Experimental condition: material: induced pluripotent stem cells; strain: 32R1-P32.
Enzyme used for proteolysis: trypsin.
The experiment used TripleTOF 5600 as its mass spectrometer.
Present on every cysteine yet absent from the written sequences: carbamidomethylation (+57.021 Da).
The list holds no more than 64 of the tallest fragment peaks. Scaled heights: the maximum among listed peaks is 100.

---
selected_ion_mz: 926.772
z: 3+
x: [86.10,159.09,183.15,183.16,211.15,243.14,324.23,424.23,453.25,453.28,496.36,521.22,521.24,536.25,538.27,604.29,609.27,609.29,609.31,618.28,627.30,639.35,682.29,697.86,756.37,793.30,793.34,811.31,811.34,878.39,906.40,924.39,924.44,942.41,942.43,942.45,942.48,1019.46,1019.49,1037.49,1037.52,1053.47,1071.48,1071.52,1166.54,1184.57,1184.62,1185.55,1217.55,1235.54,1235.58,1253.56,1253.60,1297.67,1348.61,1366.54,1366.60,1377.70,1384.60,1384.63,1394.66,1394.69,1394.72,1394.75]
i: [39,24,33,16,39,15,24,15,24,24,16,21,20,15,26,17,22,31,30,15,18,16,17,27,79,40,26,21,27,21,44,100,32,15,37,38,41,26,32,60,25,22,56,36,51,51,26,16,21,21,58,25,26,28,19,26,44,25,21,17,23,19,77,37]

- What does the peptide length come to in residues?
  Peptide length = 23 residues.

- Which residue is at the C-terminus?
  Lysine, i.e. K.

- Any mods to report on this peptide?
  None.

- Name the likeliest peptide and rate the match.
  ETGQEHELIESMPLLEWFANNYK (0.99)

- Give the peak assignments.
  86.10 (immonium L/I) | 159.09 (immonium W) | 211.15 (internal PL) | 243.14 (internal EL) | 424.23 (y3) | 521.24 (y4-NH3) | 536.25 (y8++) | 538.27 (y4) | 609.29 (y5) | 618.28 (b11-H2O++) | 639.35 (internal PLLEW) | 682.29 (b6) | 697.86 (y11++) | 756.37 (y6) | 793.30 (b7-H2O) | 811.31 (b7) | 906.40 (b8-H2O) | 924.39 (b8) | 942.45 (y7) | 1019.49 (b9-H2O) | 1037.49 (b9) | 1053.47 (y8-H2O) | 1071.48 (y8) | 1166.54 (b10) | 1184.57 (y9) | 1235.54 (b11-H2O) | 1253.56 (b11) | 1297.67 (y10) | 1366.60 (b12-H2O) | 1377.70 (y11-NH3) | 1384.60 (b12) | 1394.72 (y11)

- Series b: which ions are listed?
  b6, b7, b8, b9, b10, b11 and b12.

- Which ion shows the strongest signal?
  Ion b8 is the peak at m/z 924.39: the first 8 residues (ETGQEHEL), charge 1+.

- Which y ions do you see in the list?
  y3, y4, y5, y6, y7, y8, y9, y10 and y11.

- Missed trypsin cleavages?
  Zero.